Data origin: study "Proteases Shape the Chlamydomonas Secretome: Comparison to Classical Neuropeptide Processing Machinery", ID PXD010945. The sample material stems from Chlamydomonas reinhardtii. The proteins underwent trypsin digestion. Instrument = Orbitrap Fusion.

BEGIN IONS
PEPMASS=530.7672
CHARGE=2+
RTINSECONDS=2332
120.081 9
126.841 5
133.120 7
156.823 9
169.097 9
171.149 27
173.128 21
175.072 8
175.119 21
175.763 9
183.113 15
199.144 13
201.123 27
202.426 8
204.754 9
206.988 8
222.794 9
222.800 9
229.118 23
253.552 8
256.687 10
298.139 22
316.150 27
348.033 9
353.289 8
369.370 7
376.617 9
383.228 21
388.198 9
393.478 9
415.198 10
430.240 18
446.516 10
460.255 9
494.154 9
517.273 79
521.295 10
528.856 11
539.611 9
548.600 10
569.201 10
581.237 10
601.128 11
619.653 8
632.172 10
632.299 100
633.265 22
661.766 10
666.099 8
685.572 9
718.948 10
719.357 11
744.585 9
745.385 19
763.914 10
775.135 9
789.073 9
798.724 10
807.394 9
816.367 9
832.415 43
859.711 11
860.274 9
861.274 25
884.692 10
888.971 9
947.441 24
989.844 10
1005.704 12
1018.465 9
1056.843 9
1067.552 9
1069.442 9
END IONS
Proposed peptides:
* LDSIDSPTGR (0.99)
Mods: none; Molecular formula: C43H73N13O18; Theoretical neutral mass: 1059.5197 Da; Mass error: +0.2 ppm; Backbone bonds with an ion: 7 of 9; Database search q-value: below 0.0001; Organism: Chlamydomonas reinhardtii; Measured neutral mass: 1059.520 Da; Order not shown by the fragments: P7-G9
Fragment assignments:
- 175.119: y1
- 201.123: a2
- 229.118: b2
- 298.139: b3-H2O
- 316.150: b3
- 430.240: y4
- 517.273: y5
- 632.299: y6
- 745.385: y7
- 832.415: y8
- 947.441: y9